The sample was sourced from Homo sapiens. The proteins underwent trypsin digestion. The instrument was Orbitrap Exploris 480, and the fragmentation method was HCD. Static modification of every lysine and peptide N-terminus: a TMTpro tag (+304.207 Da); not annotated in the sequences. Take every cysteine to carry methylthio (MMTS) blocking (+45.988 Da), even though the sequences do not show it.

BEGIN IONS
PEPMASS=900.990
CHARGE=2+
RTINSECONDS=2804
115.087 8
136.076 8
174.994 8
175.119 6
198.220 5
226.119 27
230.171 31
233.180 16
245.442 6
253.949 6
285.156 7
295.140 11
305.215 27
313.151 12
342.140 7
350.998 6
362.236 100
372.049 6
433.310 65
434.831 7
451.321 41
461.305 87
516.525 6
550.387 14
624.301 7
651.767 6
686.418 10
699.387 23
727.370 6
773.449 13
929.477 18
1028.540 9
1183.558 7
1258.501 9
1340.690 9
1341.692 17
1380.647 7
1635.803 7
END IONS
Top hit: GVPQSVTECVK [near certain]
Mods: only the fixed ones
Theoretical neutral mass: 1799.9771 Da
Bond coverage: 8 of 10
Taxon: Homo sapiens
Observed mass: 1799.965 Da
Termini: one end was not made by the enzyme
Residues the ladder does not order: P3-Q4, T7-E8
Peak annotations:
y1	451.321
y2	550.387
y3	699.387
y5	929.477
y6	1028.540
y9	1340.690
b1	362.236
b2	461.305
b4	686.418
b5	773.449
a2	433.310
int PQ	226.119
int PQS-H2O	295.140
int PQS	313.151
intact tag	305.215